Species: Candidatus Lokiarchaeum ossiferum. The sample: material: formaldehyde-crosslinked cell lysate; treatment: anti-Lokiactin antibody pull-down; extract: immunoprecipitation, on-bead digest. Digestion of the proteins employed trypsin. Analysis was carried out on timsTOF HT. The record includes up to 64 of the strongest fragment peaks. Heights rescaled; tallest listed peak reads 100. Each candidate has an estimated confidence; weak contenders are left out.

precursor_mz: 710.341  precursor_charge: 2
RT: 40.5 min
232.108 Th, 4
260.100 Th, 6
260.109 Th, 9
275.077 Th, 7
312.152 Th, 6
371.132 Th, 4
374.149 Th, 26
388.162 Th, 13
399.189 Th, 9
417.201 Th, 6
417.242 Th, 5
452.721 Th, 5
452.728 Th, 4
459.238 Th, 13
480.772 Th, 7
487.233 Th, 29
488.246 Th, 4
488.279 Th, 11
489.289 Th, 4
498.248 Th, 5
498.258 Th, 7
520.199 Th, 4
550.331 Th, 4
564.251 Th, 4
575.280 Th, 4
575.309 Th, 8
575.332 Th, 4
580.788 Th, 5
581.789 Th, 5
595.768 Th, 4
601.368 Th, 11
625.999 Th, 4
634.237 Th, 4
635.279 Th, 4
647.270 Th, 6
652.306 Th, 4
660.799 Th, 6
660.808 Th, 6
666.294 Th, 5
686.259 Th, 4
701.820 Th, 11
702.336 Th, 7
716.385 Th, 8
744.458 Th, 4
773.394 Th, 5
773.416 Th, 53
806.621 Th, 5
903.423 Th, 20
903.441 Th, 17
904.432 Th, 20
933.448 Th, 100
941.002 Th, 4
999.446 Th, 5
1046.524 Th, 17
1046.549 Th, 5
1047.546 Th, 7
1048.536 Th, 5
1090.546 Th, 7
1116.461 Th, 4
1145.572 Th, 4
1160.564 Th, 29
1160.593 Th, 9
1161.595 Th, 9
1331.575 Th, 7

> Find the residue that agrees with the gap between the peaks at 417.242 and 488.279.
The gap amounts to 71.037; the matching residue is alanine (A) at residue mass 71.037.

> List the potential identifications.
1) VC[+57.0215]NIC[+57.0215]GDIAEIR, 99%

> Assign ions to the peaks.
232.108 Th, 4 [a2+]
260.100 Th, 6 [n/a]
260.109 Th, 9 [b2+]
275.077 Th, 7 [n/a]
312.152 Th, 6 [n/a]
371.132 Th, 4 [n/a]
374.149 Th, 26 [b3+]
388.162 Th, 13 [int C[+57.0215]NI]
399.189 Th, 9 [n/a]
417.201 Th, 6 [n/a]
417.242 Th, 5 [y3+]
452.721 Th, 5 [n/a]
452.728 Th, 4 [n/a]
459.238 Th, 13 [a4+]
480.772 Th, 7 [n/a]
487.233 Th, 29 [b4+]
488.246 Th, 4 [n/a]
488.279 Th, 11 [y4+]
489.289 Th, 4 [n/a]
498.248 Th, 5 [n/a]
498.258 Th, 7 [n/a]
520.199 Th, 4 [n/a]
550.331 Th, 4 [n/a]
564.251 Th, 4 [n/a]
575.280 Th, 4 [n/a]
575.309 Th, 8 [n/a]
575.332 Th, 4 [n/a]
580.788 Th, 5 [y10++]
581.789 Th, 5 [n/a]
595.768 Th, 4 [n/a]
601.368 Th, 11 [y5+]
625.999 Th, 4 [n/a]
634.237 Th, 4 [n/a]
635.279 Th, 4 [n/a]
647.270 Th, 6 [b5+]
652.306 Th, 4 [n/a]
660.799 Th, 6 [n/a]
660.808 Th, 6 [y11++]
666.294 Th, 5 [n/a]
686.259 Th, 4 [n/a]
701.820 Th, 11 [precursor-NH3++]
702.336 Th, 7 [n/a]
716.385 Th, 8 [y6+]
744.458 Th, 4 [n/a]
773.394 Th, 5 [n/a]
773.416 Th, 53 [y7+]
806.621 Th, 5 [n/a]
903.423 Th, 20 [n/a]
903.441 Th, 17 [n/a]
904.432 Th, 20 [n/a]
933.448 Th, 100 [y8+]
941.002 Th, 4 [n/a]
999.446 Th, 5 [n/a]
1046.524 Th, 17 [y9+]
1046.549 Th, 5 [n/a]
1047.546 Th, 7 [n/a]
1048.536 Th, 5 [n/a]
1090.546 Th, 7 [n/a]
1116.461 Th, 4 [n/a]
1145.572 Th, 4 [n/a]
1160.564 Th, 29 [y10+]
1160.593 Th, 9 [n/a]
1161.595 Th, 9 [n/a]
1331.575 Th, 7 [n/a]

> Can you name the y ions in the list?
y3, y4, y5, y6, y7, y8, y9, y10 and y11.

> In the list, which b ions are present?
b2, b3, b4 and b5.